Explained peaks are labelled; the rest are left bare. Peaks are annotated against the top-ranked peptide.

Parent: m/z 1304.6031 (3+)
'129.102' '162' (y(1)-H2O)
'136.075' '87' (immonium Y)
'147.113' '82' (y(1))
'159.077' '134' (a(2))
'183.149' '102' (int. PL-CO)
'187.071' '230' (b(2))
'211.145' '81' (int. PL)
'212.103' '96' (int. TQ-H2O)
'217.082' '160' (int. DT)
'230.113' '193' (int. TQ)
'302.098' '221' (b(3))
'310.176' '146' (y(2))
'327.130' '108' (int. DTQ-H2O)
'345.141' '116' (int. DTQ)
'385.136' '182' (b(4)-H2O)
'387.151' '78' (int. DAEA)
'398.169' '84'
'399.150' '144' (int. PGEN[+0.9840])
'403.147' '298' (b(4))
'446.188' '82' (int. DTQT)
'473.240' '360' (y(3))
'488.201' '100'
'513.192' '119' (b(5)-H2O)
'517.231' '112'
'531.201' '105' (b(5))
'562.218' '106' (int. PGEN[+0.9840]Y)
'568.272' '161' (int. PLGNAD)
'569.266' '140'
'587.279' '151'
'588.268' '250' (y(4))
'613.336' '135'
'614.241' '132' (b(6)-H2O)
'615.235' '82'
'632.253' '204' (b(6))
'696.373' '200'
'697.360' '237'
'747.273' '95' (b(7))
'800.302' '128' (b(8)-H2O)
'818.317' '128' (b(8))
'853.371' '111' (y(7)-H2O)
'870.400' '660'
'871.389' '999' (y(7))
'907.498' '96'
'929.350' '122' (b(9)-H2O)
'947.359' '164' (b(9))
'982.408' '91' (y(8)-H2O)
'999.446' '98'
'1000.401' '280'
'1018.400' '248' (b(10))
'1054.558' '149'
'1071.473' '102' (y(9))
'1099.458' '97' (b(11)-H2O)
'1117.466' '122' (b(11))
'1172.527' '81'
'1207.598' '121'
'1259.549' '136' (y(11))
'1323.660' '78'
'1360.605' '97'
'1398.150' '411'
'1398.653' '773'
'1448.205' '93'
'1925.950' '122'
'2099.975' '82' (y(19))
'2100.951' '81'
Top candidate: DADTQTDAEAVPLGNADKPITAEDLTSTAEPGEN[+0.9840]YYK
Posterior probability: 0.90
Modified residues: deamidation on N34; Calculated monoisotopic mass: 3910.7756 Da; Error: +3.0 ppm; Matched intensity: 61%; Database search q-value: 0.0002; Residues the ladder does not order: D1-A2, P12-K18, P19-T26, S27-T28, A29-E30, P31-E33

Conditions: The sample is from Drosophila melanogaster. The protease here was trypsin. Mass spectrometer: Q Exactive. Fragmentation method: HCD.